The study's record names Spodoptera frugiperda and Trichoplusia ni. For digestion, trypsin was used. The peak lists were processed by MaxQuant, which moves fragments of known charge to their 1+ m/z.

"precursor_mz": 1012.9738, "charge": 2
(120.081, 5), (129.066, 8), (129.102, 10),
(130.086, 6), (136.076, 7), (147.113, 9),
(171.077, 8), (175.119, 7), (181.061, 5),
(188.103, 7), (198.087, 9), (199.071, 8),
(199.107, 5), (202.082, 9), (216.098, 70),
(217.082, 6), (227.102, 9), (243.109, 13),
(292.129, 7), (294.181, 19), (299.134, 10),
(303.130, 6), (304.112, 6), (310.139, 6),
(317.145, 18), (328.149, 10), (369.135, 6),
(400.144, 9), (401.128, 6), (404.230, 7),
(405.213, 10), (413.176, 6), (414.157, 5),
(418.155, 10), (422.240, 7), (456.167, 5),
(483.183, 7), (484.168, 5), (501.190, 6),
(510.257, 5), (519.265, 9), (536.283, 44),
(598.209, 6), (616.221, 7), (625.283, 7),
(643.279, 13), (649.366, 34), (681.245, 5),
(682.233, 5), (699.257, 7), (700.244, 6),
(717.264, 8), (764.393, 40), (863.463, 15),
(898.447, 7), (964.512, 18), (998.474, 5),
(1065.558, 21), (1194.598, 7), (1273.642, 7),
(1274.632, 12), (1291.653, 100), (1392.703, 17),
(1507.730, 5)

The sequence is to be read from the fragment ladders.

The precursor m/z of 1012.9738 at charge 2+ translates to a neutral mass of 2023.933 Da.

The y-ion series, read from the C-terminus, with a start of 19.018 (water plus a proton):
y1 147.113: +128.095 = K
y2 294.181: +147.068 = F
y3 422.240: +128.059 = Q
y4 536.283: +114.043 = N
y5 649.366: +113.083 = L/I
y6 764.393: +115.027 = D
y7 863.463: +99.070 = V
y8 964.512: +101.049 = T
y9 1065.558: +101.046 = T
y10 1194.598: +129.040 = E
y11 1291.653: +97.055 = P
y12 1392.703: +101.050 = T
y13 1507.730: +115.027 = D
Whole peptide (MH+) minus the last y ion: 517.21 = an unresolved gap

The b series goes from the N-terminus, and its starting value is a proton (1.007):
b2 216.098: +215.091 = a mass that would fit N + T, or Q + S
b3 317.145: +101.047 = T

Joining the ladders at b 317.145 and y 1507.730: 201.07 = a mass that would fit N + S

Putting the steps together: <215.091>T<201.07>DTPETTVDLNQFK. This is not a full sequence. I and L are not distinguished.

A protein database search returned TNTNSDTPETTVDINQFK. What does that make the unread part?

Gap 215.091 -> TN (215.091)
Gap 201.07 -> NS (201.075)
The whole peptide comes to 2023.933 Da, against 2023.933 measured.

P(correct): 99%
Assignments:
* 120.08 = immonium F
* 129.10 = y1-H2O+
* 130.09 = y1-NH3+
* 147.11 = y1+
* 188.10 = a2+
* 198.09 = b2-H2O+
* 199.07 = b2-NH3+
* 199.11 = TP internal
* 202.08 = NS internal
* 216.10 = b2+
* 217.08 = DT internal
* 227.10 = PE internal
* 243.11 = NQ internal
* 294.18 = y2+
* 299.13 = b3-H2O+
* 303.13 = TNS internal
* 304.11 = SDT internal
* 310.14 = TPE-H2O internal
* 317.15 = b3+
* 328.15 = TPE internal
* 404.23 = y3-H2O+
* 405.21 = y3-NH3+
* 413.18 = b4-H2O+
* 414.16 = b4-NH3+
* 418.16 = TNSD internal
* 422.24 = y3+
* 501.19 = b5-NH3+
* 536.28 = y4+
* 616.22 = b6-NH3+
* 649.37 = y5+
* 717.26 = b7-NH3+
* 764.39 = y6+
* 863.46 = y7+
* 964.51 = y8+
* 1065.56 = y9+
* 1194.60 = y10+
* 1273.64 = y11-H2O+
* 1274.63 = y11-NH3+
* 1291.65 = y11+
* 1392.70 = y12+
* 1507.73 = y13+